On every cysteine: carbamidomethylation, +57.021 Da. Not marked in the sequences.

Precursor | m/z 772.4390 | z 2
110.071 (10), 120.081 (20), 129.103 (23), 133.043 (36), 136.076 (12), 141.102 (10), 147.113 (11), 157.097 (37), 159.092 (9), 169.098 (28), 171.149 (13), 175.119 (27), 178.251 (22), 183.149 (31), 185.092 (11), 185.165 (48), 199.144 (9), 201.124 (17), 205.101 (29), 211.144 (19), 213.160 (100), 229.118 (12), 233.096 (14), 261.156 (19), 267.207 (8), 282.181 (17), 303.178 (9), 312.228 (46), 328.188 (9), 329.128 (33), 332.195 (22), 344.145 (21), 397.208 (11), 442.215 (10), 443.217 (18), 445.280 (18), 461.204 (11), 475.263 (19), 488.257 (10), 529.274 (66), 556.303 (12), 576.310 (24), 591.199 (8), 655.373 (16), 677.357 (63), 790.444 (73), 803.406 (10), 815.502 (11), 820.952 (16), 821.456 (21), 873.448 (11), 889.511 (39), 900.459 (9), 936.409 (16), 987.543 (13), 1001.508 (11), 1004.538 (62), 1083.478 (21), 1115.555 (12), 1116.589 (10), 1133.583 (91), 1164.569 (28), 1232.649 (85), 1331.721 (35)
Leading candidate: VLVVEDVITTGGSVR 0.99
Modified residues: none | Formula: C67H118N18O23 | Calculated monoisotopic mass: 1542.8617 Da | Share of listed intensity explained: 52% | Backbone bonds with an ion: 10 of 14 | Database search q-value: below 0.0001
Peak labels: 175.119 = y1 +R; 475.263 = y5; 576.310 = y6 +T; 677.357 = y7 +T; 790.444 = y8 +I; 889.511 = y9 +V; 1004.538 = y10 +D; 1133.583 = y11 +E; 1232.649 = y12 +V; 1331.721 = y13 +V; 213.160 = b2 +VL; 312.228 = b3 +V; 655.373 = b6 +VED; 185.165 = a2; 171.149 = internal-VV-28; 199.144 = internal-VV; 201.124 = internal-VE-28; 229.118 = internal-VE; 328.188 = internal-VVE; 344.145 = internal-VED; 443.217 = internal-VVED

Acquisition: The sample was sourced from Moorella thermoacetica ATCC 39073. enzyme=trypsin. The peptide ions were fragmented by HCD; the mass spectrometer was Orbitrap Fusion Lumos.